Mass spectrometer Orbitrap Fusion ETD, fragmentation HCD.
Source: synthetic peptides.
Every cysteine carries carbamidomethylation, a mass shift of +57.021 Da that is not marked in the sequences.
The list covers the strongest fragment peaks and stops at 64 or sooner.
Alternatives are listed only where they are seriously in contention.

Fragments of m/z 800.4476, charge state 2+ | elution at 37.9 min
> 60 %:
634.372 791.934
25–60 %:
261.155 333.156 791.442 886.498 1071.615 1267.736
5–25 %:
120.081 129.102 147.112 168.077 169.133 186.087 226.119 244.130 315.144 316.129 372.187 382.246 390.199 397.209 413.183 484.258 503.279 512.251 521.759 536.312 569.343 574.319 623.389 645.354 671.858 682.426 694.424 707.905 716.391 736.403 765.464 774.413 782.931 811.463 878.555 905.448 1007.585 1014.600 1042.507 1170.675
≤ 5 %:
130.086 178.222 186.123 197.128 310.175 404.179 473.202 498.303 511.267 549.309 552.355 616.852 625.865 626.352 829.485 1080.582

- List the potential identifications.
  {"QGFPVGKGLAAALENK": "near certain"}

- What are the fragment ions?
  y1: 147.112
y2: 261.155
y3: 390.199
y4: 503.279
y5: 574.319
y6: 645.354
y7: 716.391
y9: 886.498
y10: 1014.600
y11: 1071.615
y11²⁺: 536.312
y12: 1170.675
y13: 1267.736
y13²⁺: 634.372
y14²⁺: 707.905
b2: 186.087
b3: 333.156
b12²⁺: 549.309
y1-H2O: 129.102
y1-NH3: 130.086
y2-NH3: 244.130
y3-H2O: 372.187
y8-H2O: 811.463
b2-H2O: 168.077
b3-H2O: 315.144
b3-NH3: 316.129
b4-NH3: 413.183
b5-H2O: 511.267
b5-NH3: 512.251
b12-NH3: 1080.582
precursor-H2O²⁺: 791.442
precursor-NH3²⁺: 791.934
PV-CO internal: 169.133
GK internal: 186.123
PV internal: 197.128
PVGK internal: 382.246
PVGKGL internal: 552.355
imm. F: 120.081

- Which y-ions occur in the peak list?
  y1, y2, y3, y4, y5, y6, y7, y9, y10, y11, y12, y13 and y14.

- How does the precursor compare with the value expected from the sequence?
  Since the calculated m/z is 800.4463, the error works out to +1.6 ppm.

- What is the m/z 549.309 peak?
  m/z 549.309 represents b12²⁺, namely the first 12 residues (QGFPVGKGLAAA), charge 2+.

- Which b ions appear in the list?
  b2, b3 and b12.